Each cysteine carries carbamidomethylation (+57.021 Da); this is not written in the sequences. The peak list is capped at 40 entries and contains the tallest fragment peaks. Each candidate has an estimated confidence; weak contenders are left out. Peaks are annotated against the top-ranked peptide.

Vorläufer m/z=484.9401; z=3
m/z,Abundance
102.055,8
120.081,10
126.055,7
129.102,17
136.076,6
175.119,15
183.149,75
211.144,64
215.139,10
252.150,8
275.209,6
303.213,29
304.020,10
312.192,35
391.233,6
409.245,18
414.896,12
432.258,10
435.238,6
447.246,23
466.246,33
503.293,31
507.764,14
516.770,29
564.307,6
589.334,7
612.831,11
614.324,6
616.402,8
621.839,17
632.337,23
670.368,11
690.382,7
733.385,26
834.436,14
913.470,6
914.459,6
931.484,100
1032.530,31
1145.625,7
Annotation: 175.12 = y1, 303.21 = y2, 432.26 = y3, 503.29 = y4, 252.15 = y4^2, 632.34 = y5, 733.39 = y6, 834.44 = y7, 931.48 = y8, 466.25 = y8^2, 1032.53 = y9, 516.77 = y9^2, 1145.63 = y10, 621.84 = y11^2, 414.90 = y11^3, 670.37 = y12^2, 447.25 = y12^3, 211.14 = b2, 614.32 = y5-H2O, 913.47 = y8-H2O, 914.46 = y8-NH3, 507.76 = y9-H2O^2, 564.31 = y10-H2O^2, 612.83 = y11-H2O^2, 183.15 = a2, 215.14 = internal LT, 312.19 = internal PLT, 409.25 = internal PPLT, 102.06 = Imm-E
Putative peptide: IPPLTPTTEAEKR
Match confidence: confident
Runners-up: none
PTMs: none | Monoisotopic mass: 1451.7984 Da | Precursor mass error: +0.1 ppm | Bond coverage: 12 of 12 | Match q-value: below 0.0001 | Observed mass: 1451.798 Da

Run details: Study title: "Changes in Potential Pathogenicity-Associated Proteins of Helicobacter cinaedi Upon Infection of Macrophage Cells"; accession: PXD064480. Source organism: Helicobacter cinaedi CCUG 18818 = ATCC BAA-847. The sample: strain: ATCC BAA-847. Proteolysis was carried out with trypsin. The instrument was Q Exactive HF.